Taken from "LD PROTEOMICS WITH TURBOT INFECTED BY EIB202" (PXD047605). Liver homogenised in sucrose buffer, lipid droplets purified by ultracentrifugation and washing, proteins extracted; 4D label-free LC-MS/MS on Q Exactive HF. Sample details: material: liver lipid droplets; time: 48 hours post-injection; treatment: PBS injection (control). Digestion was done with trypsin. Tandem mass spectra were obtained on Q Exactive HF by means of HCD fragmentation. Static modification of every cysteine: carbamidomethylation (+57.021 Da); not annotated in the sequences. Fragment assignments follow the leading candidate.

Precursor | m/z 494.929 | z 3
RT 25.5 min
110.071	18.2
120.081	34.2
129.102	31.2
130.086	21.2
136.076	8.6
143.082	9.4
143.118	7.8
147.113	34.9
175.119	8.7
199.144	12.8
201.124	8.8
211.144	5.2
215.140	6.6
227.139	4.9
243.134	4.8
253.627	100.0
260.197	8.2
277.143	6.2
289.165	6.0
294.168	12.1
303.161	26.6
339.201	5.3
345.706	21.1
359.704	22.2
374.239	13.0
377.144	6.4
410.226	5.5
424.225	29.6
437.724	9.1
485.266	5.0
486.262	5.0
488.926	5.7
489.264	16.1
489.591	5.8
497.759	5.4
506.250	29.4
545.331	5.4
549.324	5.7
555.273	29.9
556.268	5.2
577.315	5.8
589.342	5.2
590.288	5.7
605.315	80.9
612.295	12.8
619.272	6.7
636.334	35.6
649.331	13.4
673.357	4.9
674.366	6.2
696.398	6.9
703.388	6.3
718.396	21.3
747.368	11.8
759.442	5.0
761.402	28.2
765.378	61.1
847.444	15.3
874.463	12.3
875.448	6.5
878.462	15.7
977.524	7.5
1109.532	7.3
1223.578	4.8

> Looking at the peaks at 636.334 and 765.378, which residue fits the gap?
Taking the difference yields 129.044, in agreement with glutamate (E), residue mass 129.043.

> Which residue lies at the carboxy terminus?
Lysine, K.

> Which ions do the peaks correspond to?
253.63 [b4++] | 605.32 [b5] | 765.38 [y6] | 636.33 [y5] | 147.11 [y1] | 120.08 [imm F] | 129.10 [y1-H2O] | 555.27 [b9++] | 424.23 [b7++] | 506.25 [b4] | 303.16 [b5++] | 359.70 [b6++] | 718.40 [b6] | 130.09 [y1-NH3] | 110.07 [imm H] | 489.26 [y4] | 878.46 [y7] | 847.44 [b7] | 374.24 [y3] | 612.30 [b10++] | 294.17 [b2] | 747.37 [y6-H2O] | 260.20 [y2] | 977.52 [y8] | 1109.53 [b9] | 215.14 [internal IE-CO] | 377.14 [internal FDN] | 277.14 [b2-NH3] | 488.93 [precursor-H2O+++] | 497.76 [b8++] | 673.36 [y11++] | 243.13 [internal IE] | 1223.58 [b10]

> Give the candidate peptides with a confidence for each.
HRPDVIEFDNLK 0.99

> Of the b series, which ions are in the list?
b2, b4, b5, b6, b7, b8, b9 and b10.